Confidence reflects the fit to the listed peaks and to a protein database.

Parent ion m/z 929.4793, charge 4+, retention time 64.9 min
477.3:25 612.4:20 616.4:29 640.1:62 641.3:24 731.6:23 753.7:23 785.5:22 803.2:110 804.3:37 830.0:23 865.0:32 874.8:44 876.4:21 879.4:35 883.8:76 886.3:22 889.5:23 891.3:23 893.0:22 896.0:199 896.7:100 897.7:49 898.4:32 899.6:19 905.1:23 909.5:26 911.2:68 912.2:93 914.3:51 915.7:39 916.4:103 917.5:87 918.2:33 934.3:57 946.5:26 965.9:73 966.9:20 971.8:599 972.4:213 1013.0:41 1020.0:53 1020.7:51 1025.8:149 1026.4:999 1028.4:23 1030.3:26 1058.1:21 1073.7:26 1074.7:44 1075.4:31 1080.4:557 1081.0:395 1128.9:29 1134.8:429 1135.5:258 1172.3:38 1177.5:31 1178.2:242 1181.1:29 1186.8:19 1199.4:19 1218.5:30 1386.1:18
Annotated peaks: y5+ 616.4, y8+ 946.5, y11+ 1218.5, y19++ 1058.1, y25+++ 896.0, y27+++ 971.8, y28+++ 1025.8, y29+++ 1080.4, y30+++ 1134.8, b4+ 477.3, b5+ 640.1, b6+ 803.2, b7+ 916.4, b7-H2O+ 898.4, b5+ isotope 641.3, b6+ isotope 804.3, b7-H2O+ isotope 899.6
Top candidate: ALEYYYINPDTGSISLKKPLTEGSQSQDTLNLR
Match confidence: very strong
Mods: none
Chemical formula: C164H260N42O56
Theoretical neutral mass: 3713.8788 Da
Precursor error: +2.5 ppm
Share of listed intensity explained: 40%
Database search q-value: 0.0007
Precursor neutral mass: 3713.888 Da

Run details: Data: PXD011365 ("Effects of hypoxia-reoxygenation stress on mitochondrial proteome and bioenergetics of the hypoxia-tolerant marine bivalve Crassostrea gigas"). The biological material was derived from Magallana gigas. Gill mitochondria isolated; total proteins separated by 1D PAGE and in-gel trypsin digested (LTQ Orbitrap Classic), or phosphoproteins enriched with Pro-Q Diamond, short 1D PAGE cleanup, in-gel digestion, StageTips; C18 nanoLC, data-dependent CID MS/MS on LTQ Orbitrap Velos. Sample conditions: material: gill mitochondria. For digestion, trypsin was used. The method of fragmentation was CID. Fragment m/z values are accurate only to about 0.5.